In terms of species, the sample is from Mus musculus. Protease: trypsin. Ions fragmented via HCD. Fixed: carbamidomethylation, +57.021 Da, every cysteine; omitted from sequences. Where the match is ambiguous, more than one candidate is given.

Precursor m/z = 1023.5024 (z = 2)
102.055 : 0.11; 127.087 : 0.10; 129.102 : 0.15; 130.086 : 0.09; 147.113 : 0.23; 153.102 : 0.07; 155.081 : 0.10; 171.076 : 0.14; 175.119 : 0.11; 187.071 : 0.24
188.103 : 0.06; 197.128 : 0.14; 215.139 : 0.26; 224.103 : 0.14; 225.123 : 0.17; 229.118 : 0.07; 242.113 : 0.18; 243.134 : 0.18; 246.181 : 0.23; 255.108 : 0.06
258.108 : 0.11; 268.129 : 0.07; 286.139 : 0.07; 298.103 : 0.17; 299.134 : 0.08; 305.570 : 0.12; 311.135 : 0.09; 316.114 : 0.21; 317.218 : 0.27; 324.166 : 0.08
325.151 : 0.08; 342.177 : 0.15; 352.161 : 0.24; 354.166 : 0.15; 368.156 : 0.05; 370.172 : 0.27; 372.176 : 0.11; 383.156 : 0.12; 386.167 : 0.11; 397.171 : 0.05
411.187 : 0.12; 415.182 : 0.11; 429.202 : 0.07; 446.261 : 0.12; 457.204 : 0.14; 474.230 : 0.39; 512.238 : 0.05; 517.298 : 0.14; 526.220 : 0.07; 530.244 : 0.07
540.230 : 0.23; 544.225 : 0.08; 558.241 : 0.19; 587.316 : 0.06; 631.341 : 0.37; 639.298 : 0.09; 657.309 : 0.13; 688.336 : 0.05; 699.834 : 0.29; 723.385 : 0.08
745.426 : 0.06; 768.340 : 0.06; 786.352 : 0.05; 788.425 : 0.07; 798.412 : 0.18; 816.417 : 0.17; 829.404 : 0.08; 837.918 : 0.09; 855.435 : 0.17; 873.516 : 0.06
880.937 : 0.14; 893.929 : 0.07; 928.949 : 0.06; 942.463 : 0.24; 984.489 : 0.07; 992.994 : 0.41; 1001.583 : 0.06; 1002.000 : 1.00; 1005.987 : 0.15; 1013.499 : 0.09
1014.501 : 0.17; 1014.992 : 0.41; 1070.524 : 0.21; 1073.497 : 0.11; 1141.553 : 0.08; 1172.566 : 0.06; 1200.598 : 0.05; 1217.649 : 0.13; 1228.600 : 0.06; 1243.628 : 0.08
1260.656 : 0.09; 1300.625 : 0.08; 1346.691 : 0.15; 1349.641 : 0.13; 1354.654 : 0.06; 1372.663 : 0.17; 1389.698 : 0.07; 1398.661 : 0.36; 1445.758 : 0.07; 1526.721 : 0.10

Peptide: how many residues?
18 residues.

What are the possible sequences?
ELEGEVESEQKR[+0.9840]NAEAVK
Match confidence: 90%

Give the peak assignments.
102.055 (a1) | 129.102 (y1-H2O) | 130.086 (y1-NH3) | 147.113 (y1) | 215.139 (a2) | 225.123 (b2-H2O) | 243.134 (b2) | 246.181 (y2) | 268.129 (internal GEV-H2O) | 286.139 (internal GEV) | 298.103 (internal EGE-H2O) | 316.114 (internal EGE) | 317.218 (y3) | 354.166 (b3-H2O) | 372.176 (b3) | 386.167 (internal NAEA) | 411.187 (b4-H2O) | 415.182 (internal EGEV) | 429.202 (b4) | 446.261 (y4) | 517.298 (y5) | 530.244 (a5) | 540.230 (b5-H2O) | 558.241 (b5) | 587.316 (y10++) | 631.341 (y6) | 639.298 (b6-H2O) | 657.309 (b6) | 768.340 (b7-H2O) | 786.352 (b7) | 788.425 (y7) | 829.404 (y15-NH3++) | 837.918 (y15++) | 893.929 (y16-NH3++) | 1014.501 (precursor-H2O++) | 1014.992 (precursor-NH3++) | 1243.628 (y11-NH3) | 1260.656 (y11) | 1372.663 (y12-NH3) | 1389.698 (y12)

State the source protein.
Myosin-2 (Myh2, G3UW82), residues 1828 to 1845.

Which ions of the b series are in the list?
b2, b3, b4, b5, b6 and b7.

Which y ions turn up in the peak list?
y1, y2, y3, y4, y5, y6, y7, y10, y11, y12 and y15.

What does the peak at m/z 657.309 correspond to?
m/z 657.309 is labelled b6, which refers to the first 6 residues (ELEGEV), charge 1+.